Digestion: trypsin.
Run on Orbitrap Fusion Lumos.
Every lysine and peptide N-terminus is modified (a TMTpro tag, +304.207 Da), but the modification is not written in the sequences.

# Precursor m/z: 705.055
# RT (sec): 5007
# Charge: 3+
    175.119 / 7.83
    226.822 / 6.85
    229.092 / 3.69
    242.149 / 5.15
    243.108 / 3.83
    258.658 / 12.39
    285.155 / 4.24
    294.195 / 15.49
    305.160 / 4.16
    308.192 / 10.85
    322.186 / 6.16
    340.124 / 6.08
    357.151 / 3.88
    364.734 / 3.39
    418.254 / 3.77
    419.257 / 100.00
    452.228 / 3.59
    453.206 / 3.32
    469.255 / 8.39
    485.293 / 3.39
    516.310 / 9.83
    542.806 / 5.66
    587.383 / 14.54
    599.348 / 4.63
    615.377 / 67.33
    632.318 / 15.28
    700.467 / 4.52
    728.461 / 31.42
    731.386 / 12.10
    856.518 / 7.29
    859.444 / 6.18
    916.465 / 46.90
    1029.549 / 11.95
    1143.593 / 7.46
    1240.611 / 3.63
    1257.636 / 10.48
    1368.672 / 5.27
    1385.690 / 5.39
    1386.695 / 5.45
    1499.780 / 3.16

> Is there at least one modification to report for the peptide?
None.

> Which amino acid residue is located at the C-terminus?
Arginine, i.e. R.

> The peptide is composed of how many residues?
15 residues long.

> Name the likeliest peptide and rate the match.
#1 NPVIQNNLGQVYFFR (0.99)

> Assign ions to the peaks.
y(1) at 175.119, y(2) at 322.186, y(3) at 469.255, y(4) at 632.318, y(5) at 731.386, y(6) at 859.444, y(7) at 916.465, y(8) at 1029.549, y(9) at 1143.593, y(10) at 1257.636, y(11) at 1385.690, b(1) at 419.257, b(2) at 516.310, b(3) at 615.377, b(4) at 728.461, b(5) at 856.518, y(2)-NH3 at 305.160, y(3)-NH3 at 452.228, y(10)-NH3 at 1240.611, y(11)-NH3 at 1368.672, a(3) at 587.383, a(4) at 700.467, internal NN at 229.092, internal IQ at 242.149, internal QN at 243.108, internal NLG at 285.155, internal QNN at 357.151, y(11) 13C at 1386.695